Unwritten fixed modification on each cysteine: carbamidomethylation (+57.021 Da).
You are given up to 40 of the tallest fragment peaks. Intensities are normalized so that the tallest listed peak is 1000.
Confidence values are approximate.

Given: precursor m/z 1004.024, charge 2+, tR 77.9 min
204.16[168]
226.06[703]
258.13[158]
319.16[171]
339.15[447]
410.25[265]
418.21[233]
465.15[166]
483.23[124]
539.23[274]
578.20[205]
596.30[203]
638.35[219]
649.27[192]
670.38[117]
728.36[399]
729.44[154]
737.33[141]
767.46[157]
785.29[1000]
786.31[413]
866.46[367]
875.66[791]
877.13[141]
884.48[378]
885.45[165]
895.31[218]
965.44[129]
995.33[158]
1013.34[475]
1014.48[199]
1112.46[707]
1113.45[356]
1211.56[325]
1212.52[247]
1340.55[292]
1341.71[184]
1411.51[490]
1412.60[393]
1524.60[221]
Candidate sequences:
* EQPQIAEVVEVGPGGVVDGK - secure
Mods: none; Monoisotopic mass: 2006.0320 Da; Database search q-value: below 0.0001; Taxon: Filifactor alocis; Observed mass: 2006.033 Da; Stretches of unproven order: E1-Q2, P3-Q4, P13-V16, G19-K20
Fragment annotation: 204.16: y2; 319.16: y3; 418.21: y4; 728.36: y8; 785.29: y9; 884.48: y10; 1013.34: y11; 1112.46: y12; 1211.56: y13; 1340.55: y14; 1411.51: y15; 1524.60: y16; 875.66: y18 2+; 258.13: b2; 483.23: b4; 596.30: b5; 895.31: b8; 465.15: b4-H2O; 578.20: b5-H2O; 649.27: b6-H2O; 877.13: b8-H2O; 729.44: y8 M+1; 786.31: y9 M+1; 885.45: y10 M+1; 1014.48: y11 M+1; 1113.45: y12 M+1; 1212.52: y13 M+1; 1341.71: y14 M+1; 1412.60: y15 M+1

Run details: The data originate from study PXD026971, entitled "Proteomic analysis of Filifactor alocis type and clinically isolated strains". Taxon: Filifactor alocis. Conditions of this sample: material: cells; medium: fastidious anaerobe agar; time: 3 days; extract: tryptic digest (PreOmics iST). Digestion: trypsin. Measured on Orbitrap Fusion (HCD). Expect fragment mass errors of up to 0.5 m/z.